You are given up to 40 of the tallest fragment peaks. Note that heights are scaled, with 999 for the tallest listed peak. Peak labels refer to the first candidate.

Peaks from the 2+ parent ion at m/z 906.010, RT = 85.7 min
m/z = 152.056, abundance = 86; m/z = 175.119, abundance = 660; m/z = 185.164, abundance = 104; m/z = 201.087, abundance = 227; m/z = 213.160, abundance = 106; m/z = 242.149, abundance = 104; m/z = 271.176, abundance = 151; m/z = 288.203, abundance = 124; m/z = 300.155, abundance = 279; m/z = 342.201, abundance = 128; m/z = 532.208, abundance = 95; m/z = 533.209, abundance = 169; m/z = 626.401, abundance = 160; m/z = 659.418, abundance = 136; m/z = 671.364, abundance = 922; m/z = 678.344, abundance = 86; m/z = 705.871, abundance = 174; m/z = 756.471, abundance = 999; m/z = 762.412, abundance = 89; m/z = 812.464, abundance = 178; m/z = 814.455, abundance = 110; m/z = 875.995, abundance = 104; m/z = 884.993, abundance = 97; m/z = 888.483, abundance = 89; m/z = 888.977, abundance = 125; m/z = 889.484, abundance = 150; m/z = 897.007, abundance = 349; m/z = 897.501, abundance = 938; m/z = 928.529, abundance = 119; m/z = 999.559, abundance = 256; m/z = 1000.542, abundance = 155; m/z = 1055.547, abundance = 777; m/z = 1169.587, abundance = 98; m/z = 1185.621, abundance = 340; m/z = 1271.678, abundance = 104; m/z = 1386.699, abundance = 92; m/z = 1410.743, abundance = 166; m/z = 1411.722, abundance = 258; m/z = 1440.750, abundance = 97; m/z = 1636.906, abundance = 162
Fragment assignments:
- y1 +R, 175.119
- y2 +L, 288.203
- y7, 756.471
- y9 +GD, 928.529
- y10 +A, 999.559
- y12 +GE, 1185.621
- y13++ +R, 671.364
- b5, 626.401
- b7 +GE, 812.464
- b10 +AGD, 1055.547
- b11 +N, 1169.587
- b14 +IGA, 1410.743
- b14++, 705.871
- b15++ +L, 762.412
- b16 +L, 1636.906
- y2-NH3, 271.176
- precursor-H2O++, 897.007
- precursor-NH3++, 897.501
- internal EA, 201.087
- internal IGA, 242.149
- internal LLD, 342.201
Interpretation: KLLDRGEAGDNIGALLR
Assignment confidence: secure
Chemical formula: C77H135N25O25
Calculated monoisotopic mass: 1810.0061 Da
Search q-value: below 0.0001
Source protein: Elongation factor Tu (tuf1, Q5LMR5)
Position in protein: 261-277
Taxon: Ruegeria pomeroyi
Neutral mass: 1810.005 Da

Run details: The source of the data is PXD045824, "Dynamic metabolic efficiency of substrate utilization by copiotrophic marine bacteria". Species listed for the study: Alteromonas macleodii and Ruegeria pomeroyi DSS-3. Proteins were proteolysed with trypsin. The instrument used was Orbitrap Fusion.